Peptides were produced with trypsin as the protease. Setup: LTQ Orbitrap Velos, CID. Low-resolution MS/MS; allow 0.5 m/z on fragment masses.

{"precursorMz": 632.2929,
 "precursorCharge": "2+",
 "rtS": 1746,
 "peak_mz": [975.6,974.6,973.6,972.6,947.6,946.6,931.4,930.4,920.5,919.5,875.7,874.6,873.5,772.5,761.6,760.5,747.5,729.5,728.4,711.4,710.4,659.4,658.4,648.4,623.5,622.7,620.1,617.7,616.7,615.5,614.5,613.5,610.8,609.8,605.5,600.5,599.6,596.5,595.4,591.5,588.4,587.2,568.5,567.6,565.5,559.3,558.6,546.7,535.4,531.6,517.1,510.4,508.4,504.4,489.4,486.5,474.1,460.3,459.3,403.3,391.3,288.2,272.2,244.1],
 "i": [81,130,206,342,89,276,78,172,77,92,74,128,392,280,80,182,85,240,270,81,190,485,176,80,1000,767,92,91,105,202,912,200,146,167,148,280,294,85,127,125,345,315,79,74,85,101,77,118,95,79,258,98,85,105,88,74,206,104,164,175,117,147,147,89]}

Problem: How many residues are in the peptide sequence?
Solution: Residue count: 12.

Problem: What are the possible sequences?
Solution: ESGAM[+15.9949]IAANMPR
How sure: 99%

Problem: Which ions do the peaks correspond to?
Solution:
m/z 272.2: y2
m/z 403.3: y3
m/z 588.4: y5
m/z 605.5: b6
m/z 623.5: parent-H2O++
m/z 648.4: a7
m/z 658.4: b7-H2O
m/z 659.4: y6
m/z 747.5: b8
m/z 772.5: y7
m/z 919.5: y8

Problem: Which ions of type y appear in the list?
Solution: y2, y3, y5, y6, y7 and y8.

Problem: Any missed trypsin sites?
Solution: None were missed.